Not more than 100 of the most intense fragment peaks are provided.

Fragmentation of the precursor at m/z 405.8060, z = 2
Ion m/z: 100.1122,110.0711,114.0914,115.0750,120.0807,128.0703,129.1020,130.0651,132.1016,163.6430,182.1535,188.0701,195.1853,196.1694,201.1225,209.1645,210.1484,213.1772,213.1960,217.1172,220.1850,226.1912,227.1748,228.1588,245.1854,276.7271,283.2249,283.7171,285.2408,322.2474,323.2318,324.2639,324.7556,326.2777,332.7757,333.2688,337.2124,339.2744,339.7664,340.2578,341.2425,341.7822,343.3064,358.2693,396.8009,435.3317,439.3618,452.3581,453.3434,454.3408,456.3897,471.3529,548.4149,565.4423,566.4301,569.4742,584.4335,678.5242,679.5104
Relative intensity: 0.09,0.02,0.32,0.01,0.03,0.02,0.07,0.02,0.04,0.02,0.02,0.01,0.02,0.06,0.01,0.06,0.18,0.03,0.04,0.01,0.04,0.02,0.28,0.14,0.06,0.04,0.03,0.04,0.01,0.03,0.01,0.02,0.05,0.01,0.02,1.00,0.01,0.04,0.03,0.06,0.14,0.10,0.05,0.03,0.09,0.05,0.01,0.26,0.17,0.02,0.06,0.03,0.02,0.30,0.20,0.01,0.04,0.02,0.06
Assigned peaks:
132.1016  y1
245.1854  y2
358.2693  y3
471.3529  y4
584.4335  y5
227.1748  b2
340.2578  b3
453.3434  b4
566.4301  b5
679.5104  b6
114.0914  y1-H2O
209.1645  b2-H2O
322.2474  b3-H2O
435.3317  b4-H2O
548.4149  b5-H2O
396.8009  p-H2O^2
Suggested sequence: LLLLLLL (0.30); or LLLLLLI (0.30)
I/L variants: identical fragment masses.
Observed mass: 809.597 Da

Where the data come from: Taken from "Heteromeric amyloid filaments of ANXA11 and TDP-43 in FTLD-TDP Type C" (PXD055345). The sample was obtained from Homo sapiens. Sample details: material: prefrontal cortex, sarkosyl-insoluble filament extract; clinical group: FTLD-TDP type C; extract: sarkosyl-insoluble, chymotrypsin digest; fraction: 4. The digesting enzyme was chymotrypsin. Acquisition: HCD on Q Exactive Plus.